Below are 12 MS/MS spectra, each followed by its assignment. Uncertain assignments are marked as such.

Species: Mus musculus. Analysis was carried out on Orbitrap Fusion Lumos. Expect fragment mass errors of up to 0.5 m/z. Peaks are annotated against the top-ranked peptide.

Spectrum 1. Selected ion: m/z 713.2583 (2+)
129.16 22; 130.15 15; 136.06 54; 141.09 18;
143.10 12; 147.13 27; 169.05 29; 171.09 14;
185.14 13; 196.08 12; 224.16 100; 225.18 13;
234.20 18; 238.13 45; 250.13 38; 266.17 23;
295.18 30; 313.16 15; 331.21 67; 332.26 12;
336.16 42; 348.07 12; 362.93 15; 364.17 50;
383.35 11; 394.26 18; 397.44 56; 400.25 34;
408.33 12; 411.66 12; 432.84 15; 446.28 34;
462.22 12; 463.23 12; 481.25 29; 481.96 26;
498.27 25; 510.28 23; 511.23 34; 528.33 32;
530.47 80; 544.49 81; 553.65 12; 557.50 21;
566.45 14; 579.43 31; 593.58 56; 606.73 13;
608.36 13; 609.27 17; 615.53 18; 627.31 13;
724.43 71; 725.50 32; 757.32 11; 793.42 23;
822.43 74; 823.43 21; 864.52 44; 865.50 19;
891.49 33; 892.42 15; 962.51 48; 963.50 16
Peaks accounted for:
y1+ +K	147.13
y2+ +S	234.20
y3+ +P	331.21
y4+ +S(ph)	498.27
y7+ +PVQ	822.43
y10++ +PAS(ph)	579.43
y1-H2O+	129.16
y3-H2O+	313.16
y4-H3PO4+	400.25
y4-NH3+	481.25
y5-H3PO4+	528.33
y5-H2O+	608.36
y5-NH3+	609.27
y6-H3PO4+	627.31
y7-H3PO4+	724.43
y8-H3PO4+	891.49
y8-H3PO4++	446.28
y9-H3PO4+	962.51
y9-H3PO4++	481.96
b2-H3PO4+	171.09
b3-H2O+	348.07
y7+ isotope	823.43
y8-H3PO4+ isotope	892.42
y9-H3PO4+ isotope	963.50
Proposed sequence: ST(ph)PAS(ph)PVQS(ph)PSK, probability 0.80 / S(ph)TPAS(ph)PVQS(ph)PSK, probability 0.20
Too few site-determining ions to place the modification firmly.
Measured neutral mass: 1424.502 Da

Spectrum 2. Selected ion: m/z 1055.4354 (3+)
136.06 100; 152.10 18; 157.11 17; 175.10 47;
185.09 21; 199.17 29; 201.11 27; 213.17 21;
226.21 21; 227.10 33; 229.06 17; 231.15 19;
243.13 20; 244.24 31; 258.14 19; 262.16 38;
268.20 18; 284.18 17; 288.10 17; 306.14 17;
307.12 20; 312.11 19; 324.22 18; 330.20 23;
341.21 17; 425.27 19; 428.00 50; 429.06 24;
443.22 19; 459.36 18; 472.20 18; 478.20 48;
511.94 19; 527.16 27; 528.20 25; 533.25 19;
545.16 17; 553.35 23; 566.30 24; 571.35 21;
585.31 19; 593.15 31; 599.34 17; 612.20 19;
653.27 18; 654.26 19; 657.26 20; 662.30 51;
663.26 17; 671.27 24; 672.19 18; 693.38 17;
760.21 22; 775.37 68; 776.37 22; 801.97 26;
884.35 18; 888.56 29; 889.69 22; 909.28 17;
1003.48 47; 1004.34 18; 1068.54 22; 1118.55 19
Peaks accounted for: none
Proposed sequence: unknown
Measured neutral mass: 3163.284 Da

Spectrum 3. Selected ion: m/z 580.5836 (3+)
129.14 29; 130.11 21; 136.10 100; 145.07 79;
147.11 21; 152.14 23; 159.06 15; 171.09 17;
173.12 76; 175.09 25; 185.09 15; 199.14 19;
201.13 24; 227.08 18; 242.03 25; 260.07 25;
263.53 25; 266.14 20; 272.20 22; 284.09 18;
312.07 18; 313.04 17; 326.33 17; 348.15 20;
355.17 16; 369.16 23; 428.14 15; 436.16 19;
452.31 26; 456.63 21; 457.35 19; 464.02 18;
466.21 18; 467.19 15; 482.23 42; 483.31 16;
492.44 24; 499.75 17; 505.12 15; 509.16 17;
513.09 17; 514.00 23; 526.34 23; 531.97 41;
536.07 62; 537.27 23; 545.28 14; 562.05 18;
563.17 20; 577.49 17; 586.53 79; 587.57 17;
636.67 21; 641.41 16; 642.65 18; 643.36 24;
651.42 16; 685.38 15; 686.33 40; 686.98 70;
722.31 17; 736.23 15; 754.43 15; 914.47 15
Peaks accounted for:
y1+ +R	175.09
y5+	722.31
b2+ +TA	173.12
b3+ +S	260.07
b10++	452.31
b3-H2O+	242.03
b4-H2O+	355.17
a2+	145.07
Proposed sequence: TASLTSAASIDGS(ph)RS(ph)R, probability 0.15 / TASLTS(ph)AAS(ph)IDGSRSR, probability 0.10 / TASLT(ph)SAASIDGSRS(ph)R, probability 0.05 / TASLT(ph)SAASIDGS(ph)RSR, probability 0.05 / something else, probability 0.65
Too few site-determining ions to place the modification firmly.
Measured neutral mass: 1738.729 Da

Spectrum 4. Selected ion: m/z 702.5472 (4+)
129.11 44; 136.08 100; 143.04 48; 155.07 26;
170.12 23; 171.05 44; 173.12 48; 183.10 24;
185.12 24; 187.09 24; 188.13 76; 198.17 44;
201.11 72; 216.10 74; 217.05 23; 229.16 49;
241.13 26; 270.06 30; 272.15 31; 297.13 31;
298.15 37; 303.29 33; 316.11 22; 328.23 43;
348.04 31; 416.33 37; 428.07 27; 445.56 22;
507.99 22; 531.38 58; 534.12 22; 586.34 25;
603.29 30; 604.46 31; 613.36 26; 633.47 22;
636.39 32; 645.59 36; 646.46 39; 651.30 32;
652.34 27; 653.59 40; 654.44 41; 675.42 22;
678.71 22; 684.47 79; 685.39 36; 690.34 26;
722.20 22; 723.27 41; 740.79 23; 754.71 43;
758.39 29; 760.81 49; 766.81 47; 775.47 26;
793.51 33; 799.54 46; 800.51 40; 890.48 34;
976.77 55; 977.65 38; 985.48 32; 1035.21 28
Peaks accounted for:
y3+ +RLK	416.33
y4+ +D	531.38
y5+ +D	646.46
y6+ +E	775.47
y7+ +D	890.48
y15+++	651.30
y19+++	793.51
b2+ +NT	216.10
y1-H2O+	129.11
y6-NH3+	758.39
a2+	188.13
Proposed sequence: NTVDLVNTHHLHS(ph)SS(ph)DDEDDRLK, probability 0.25 / NTVDLVNTHHLHS(ph)S(ph)SDDEDDRLK, probability 0.20 / NTVDLVNT(ph)HHLHS(ph)SSDDEDDRLK, probability 0.15 / NTVDLVNTHHLHSS(ph)S(ph)DDEDDRLK, probability 0.15 / something else, probability 0.25
Too few site-determining ions to place the modification firmly.
Measured neutral mass: 2806.160 Da

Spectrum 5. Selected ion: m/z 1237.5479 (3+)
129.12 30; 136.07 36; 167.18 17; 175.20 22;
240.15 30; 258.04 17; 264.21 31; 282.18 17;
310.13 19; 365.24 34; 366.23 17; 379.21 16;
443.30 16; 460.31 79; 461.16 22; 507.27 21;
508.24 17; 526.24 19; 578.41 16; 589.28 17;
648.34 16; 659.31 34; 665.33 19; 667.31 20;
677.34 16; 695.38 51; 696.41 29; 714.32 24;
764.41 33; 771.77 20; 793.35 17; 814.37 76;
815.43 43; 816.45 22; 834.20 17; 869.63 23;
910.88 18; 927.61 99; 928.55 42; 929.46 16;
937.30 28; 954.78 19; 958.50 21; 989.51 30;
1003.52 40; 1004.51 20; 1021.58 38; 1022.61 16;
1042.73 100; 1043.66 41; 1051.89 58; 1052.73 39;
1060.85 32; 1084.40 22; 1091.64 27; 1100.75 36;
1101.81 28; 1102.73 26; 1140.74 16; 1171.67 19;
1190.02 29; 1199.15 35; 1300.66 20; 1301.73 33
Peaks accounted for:
y1+ +R	175.20
y4+ +PTS	460.31
y5+ +E	589.28
y7+ +PQ	814.37
y8+ +L	927.61
y9+ +D	1042.73
y10+ +E	1171.67
y11+ +E	1300.66
y15++	869.63
y17++ +ST(ph)	1003.52
b2+ +EK	258.04
b5++ +S(ph)PP	310.13
y4-NH3+	443.30
y17-H3PO4++	954.78
y21-H3PO4++	1199.15
b2-H2O+	240.15
b7-H3PO4+	764.41
b10-H3PO4+	1021.58
b20-H2O++	1140.74
y13++ or b21-H3PO4+++	771.77
y19-H2O++ or a10+	1091.64
y19++ or b20-H3PO4++	1100.75
y4+ isotope	461.16
y7+ isotope	815.43
y8+ isotope	928.55
b10-H3PO4+ isotope	1022.61
y9+ isotope	1043.66
Proposed sequence: EKS(ph)PPDQSAVPNT(ph)PPST(ph)PVKLEEDLPQEPTSR, probability 0.70 / EKSPPDQS(ph)AVPNT(ph)PPST(ph)PVKLEEDLPQEPTSR, probability 0.10 / EKS(ph)PPDQSAVPNT(ph)PPS(ph)TPVKLEEDLPQEPTSR, probability 0.05
Too few site-determining ions to place the modification firmly.
Measured neutral mass: 3709.622 Da

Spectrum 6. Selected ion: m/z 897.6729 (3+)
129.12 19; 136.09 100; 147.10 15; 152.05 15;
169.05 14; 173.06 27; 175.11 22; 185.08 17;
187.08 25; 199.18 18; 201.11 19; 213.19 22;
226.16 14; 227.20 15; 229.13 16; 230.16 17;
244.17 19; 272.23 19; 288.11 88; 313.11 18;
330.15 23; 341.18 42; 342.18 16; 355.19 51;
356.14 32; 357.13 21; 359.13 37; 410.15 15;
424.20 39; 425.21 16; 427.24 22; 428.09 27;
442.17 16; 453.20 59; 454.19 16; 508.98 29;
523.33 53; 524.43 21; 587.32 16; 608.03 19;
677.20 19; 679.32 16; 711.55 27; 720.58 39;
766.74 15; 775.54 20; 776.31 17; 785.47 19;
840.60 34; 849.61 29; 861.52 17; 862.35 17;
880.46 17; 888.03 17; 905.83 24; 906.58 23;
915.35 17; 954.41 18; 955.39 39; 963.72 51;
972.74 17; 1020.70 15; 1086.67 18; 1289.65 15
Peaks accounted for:
y1+ +R	175.11
y2+ +P	272.23
y5+ +PPG	523.33
y6+ +R	679.32
y9++ +HAE	508.98
y21+++	840.60
b2+ +DG	173.06
b3+ +D	288.11
b4+ +A	359.13
b6+ +LD	587.32
y8-H2O+	861.52
y11-H3PO4++	608.03
b4-H2O+	341.18
y5+ isotope	524.43
Proposed sequence: DGDALDLEES(ph)SS(ph)S(ph)EHAERPPGPR, probability 0.30 / DGDALDLEES(ph)S(ph)SS(ph)EHAERPPGPR, probability 0.30 / DGDALDLEESS(ph)S(ph)S(ph)EHAERPPGPR, probability 0.25 / DGDALDLEES(ph)S(ph)S(ph)SEHAERPPGPR, probability 0.15
Too few site-determining ions to place the modification firmly.
Measured neutral mass: 2689.997 Da

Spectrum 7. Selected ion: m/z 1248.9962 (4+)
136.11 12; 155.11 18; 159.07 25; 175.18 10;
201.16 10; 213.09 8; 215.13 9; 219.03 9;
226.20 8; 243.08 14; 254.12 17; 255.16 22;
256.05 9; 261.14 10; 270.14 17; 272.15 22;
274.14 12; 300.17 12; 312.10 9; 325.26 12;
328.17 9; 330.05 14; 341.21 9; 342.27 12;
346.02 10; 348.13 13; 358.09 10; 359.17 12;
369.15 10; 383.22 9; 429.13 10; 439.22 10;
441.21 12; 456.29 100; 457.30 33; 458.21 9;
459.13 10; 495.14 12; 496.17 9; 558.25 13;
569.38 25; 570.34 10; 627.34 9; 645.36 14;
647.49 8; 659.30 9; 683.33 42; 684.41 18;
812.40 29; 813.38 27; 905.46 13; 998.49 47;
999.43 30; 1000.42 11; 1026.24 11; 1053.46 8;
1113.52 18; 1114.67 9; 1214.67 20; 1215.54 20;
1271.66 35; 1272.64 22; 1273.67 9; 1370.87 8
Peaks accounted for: none
Proposed sequence: no peptide assigned
Measured neutral mass: 4991.956 Da

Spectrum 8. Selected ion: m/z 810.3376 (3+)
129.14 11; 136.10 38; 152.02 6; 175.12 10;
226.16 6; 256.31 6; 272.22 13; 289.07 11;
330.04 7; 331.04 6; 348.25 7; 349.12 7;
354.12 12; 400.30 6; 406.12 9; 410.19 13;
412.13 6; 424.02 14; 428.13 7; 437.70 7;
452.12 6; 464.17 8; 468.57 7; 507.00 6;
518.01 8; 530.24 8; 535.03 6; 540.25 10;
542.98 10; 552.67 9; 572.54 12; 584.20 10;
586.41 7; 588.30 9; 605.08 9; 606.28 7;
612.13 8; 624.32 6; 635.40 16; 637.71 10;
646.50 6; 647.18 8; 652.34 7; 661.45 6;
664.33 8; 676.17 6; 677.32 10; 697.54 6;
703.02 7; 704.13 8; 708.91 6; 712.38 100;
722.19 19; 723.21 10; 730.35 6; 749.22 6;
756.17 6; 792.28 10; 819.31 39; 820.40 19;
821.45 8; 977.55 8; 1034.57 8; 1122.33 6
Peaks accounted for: none
Proposed sequence: unassigned
Measured neutral mass: 2427.991 Da

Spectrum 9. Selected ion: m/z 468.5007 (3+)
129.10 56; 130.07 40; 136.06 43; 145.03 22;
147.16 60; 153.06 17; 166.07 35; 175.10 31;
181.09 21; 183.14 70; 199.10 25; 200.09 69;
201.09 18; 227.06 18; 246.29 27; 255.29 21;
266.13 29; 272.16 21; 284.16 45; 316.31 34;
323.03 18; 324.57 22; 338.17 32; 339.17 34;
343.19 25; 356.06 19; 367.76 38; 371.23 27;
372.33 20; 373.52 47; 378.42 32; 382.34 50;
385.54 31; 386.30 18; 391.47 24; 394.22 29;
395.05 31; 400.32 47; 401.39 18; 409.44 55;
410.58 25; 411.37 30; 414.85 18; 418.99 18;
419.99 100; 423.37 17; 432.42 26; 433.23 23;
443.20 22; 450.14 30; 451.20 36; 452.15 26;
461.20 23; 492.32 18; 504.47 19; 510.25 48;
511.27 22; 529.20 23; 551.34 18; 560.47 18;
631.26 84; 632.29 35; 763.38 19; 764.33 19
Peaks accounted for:
y1+ +K	147.16
y2+ +H	284.16
y4+ +PE	510.25
y6+ +SS(ph)	764.33
b2+ +AQ	200.09
y1-H2O+	129.10
y2-H2O+	266.13
y4-H2O+	492.32
a3+ or y5++	339.17
y4+ isotope	511.27
Proposed sequence: AQS(ph)GTDSS(ph)PEHK, probability 0.70 / AQSGT(ph)DSS(ph)PEHK, probability 0.15 / AQS(ph)GTDS(ph)SPEHK, probability 0.05
Too few site-determining ions to place the modification firmly.
Measured neutral mass: 1402.480 Da

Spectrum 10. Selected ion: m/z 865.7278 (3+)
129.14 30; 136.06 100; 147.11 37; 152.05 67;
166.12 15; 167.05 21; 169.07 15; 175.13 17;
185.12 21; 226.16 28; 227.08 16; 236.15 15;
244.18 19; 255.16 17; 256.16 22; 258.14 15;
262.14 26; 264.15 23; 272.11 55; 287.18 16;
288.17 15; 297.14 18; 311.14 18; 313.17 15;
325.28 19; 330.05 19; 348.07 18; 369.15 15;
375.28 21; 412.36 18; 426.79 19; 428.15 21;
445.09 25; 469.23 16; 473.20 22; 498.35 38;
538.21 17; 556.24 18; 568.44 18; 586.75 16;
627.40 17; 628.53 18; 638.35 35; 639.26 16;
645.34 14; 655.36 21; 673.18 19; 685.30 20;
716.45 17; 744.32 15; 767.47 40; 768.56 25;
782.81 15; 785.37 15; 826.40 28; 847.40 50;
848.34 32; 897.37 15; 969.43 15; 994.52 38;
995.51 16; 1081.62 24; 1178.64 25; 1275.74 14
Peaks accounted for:
y1+ +R	175.13
y2+ +P	272.11
y4+ +PE	498.35
y5+ +E	627.40
y7+ +QA	826.40
y8+ +A	897.37
y9+ +P	994.52
y10+ +S	1081.62
y11+ +P	1178.64
y12+ +P	1275.74
y12++	638.35
b2+ +SP	185.12
b3+ +A	256.16
b9+	744.32
b11+ +PQ	969.43
y2-NH3+	255.16
b6-H2O+	469.23
b7-H2O+	556.24
b8-H2O+	655.36
b13-H2O++	568.44
a8+	645.34
y14-H3PO4++ or a9+	716.45
y9+ isotope	995.51
Proposed sequence: SPASSGSVAPQPSS(ph)PPSPAQAEPEPR, probability 0.80 / SPASSGSVAPQPS(ph)SPPSPAQAEPEPR, probability 0.20
Too few site-determining ions to place the modification firmly.
Measured neutral mass: 2594.162 Da

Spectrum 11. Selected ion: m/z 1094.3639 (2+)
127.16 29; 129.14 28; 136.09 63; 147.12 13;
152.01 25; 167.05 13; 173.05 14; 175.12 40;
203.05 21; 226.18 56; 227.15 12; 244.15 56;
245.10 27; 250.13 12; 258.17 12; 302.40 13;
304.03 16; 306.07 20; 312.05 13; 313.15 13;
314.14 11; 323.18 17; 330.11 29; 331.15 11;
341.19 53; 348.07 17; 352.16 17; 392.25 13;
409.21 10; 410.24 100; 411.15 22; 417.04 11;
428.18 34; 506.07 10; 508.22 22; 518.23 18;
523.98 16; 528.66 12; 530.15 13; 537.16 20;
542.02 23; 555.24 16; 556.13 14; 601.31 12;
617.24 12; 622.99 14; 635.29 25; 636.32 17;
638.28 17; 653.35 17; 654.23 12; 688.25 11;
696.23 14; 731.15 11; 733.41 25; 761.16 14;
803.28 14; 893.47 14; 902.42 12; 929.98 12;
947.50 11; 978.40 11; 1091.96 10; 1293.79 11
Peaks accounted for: none
Proposed sequence: no reliable match
Measured neutral mass: 2186.713 Da

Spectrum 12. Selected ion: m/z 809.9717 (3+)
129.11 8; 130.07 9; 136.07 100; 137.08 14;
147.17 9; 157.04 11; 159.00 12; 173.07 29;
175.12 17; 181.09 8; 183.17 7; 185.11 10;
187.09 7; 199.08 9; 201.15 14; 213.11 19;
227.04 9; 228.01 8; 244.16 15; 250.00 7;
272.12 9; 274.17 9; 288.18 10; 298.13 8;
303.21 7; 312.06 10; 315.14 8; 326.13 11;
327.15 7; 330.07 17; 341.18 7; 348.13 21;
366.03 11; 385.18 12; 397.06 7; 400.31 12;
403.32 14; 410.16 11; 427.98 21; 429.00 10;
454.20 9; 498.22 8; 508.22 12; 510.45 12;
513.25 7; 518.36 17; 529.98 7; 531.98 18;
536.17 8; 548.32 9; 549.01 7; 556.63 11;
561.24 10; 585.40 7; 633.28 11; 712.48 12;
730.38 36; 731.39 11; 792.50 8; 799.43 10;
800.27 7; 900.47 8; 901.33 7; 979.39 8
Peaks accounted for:
y1+ +R	175.12
y2+ +V	274.17
y3+ +E	403.32
y4+ +D	518.36
y5+ +D	633.28
y6+ +P	730.38
b2+ +SL	201.15
b3+ +S	288.18
y7-H3PO4+	799.43
y8-H3PO4+	900.47
b2-H2O+	183.17
b6-H3PO4+	585.40
a2+	173.07
b4-NH3+ or y3-H2O+	385.18
b10++ or y9++	548.32
y6+ isotope	731.39
y7-H3PO4+ isotope	800.27
Proposed sequence: SLSNS(ph)NPDISGT(ph)PTS(ph)PDDEVR, probability 0.35 / SLSNSNPDIS(ph)GT(ph)PTS(ph)PDDEVR, probability 0.35 / SLSNS(ph)NPDIS(ph)GTPTS(ph)PDDEVR, probability 0.10 / SLS(ph)NSNPDISGT(ph)PTS(ph)PDDEVR, probability 0.05 / something else, probability 0.15
Too few site-determining ions to place the modification firmly.
Measured neutral mass: 2426.893 Da